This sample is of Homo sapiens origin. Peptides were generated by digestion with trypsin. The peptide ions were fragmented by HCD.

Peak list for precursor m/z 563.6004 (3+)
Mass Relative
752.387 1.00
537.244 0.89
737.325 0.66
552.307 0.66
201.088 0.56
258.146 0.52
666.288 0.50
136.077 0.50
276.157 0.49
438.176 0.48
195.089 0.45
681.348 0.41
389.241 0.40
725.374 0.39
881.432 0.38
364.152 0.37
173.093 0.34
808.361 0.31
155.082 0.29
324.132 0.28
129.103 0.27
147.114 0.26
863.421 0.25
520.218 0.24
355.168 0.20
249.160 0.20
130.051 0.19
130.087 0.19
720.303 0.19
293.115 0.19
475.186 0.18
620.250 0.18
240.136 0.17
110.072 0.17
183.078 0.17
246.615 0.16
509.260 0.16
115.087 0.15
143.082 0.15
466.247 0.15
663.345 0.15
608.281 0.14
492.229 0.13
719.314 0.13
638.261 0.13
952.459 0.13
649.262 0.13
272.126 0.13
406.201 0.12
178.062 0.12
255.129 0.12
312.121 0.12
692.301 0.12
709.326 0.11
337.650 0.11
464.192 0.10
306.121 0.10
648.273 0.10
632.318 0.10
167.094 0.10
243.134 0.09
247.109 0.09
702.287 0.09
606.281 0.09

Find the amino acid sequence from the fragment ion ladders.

Taking the precursor at m/z 563.6004 with its charge of 3+, we get a neutral mass of 1687.779 Da.

y ladder from the C-terminus, baseline water + proton = 19.018:
y1 147.114: +128.096 = K
y2 276.157: +129.043 = E
y3 389.241: +113.084 = L/I
y4 552.307: +163.066 = Y
y5 681.348: +129.041 = E
y6 752.387: +71.039 = A
y7 881.432: +129.045 = a mass that would fit E
y8 952.459: +71.027 = A
Subtract the last y ion from the whole peptide (MH+): 736.33 = a gap (residues unknown)

b ladder, read from the N-terminal end, beginning with a proton (1.007):
b2 195.089: +194.082 = maybe G + H; order not shown
b3 324.132: +129.043 = E
b4 438.176: +114.044 = N
b5 537.244: +99.068 = V
b6 666.288: +129.044 = E
b7 737.325: +71.037 = A
b8 808.361: +71.036 = A

Sequence with mass gaps: <194.082>ENVEAA<129.045>AEYLEK. Any L could be I.

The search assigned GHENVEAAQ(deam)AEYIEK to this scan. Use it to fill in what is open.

The gap of 194.082 is GH, calculated 194.080.
The gap of 129.045 is Q(deam), calculated 129.043.
Whole peptide: calculated 1687.769 Da, measured 1687.779.

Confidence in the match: 0.99
Ions assigned: 752.387 y6 | 537.244 b5 | 737.325 b7 | 552.307 y4 | 201.088 internal-EA | 258.146 y2-H2O | 666.288 b6 | 136.077 imm Y | 276.157 y2 | 438.176 b4 | 195.089 b2 | 681.348 y5 | 389.241 y3 | 881.432 y7 | 364.152 internal-AEY | 173.093 internal-EA-CO | 808.361 b8 | 324.132 b3 | 129.103 y1-H2O | 147.114 y1 | 863.421 y7-H2O | 520.218 b5-NH3 | 130.087 y1-NH3 | 720.303 b7-NH3 | 293.115 internal-EY | 110.072 imm H | 183.078 internal-EA-H2O | 115.087 internal-AA-CO | 143.082 internal-AA | 663.345 y5-H2O | 719.314 b7-H2O | 952.459 y8 | 649.262 b6-NH3 | 272.126 internal-EAA | 406.201 internal-EYI | 709.326 a7 | 306.121 b3-H2O | 648.273 b6-H2O | 167.094 a2 | 243.134 internal-IE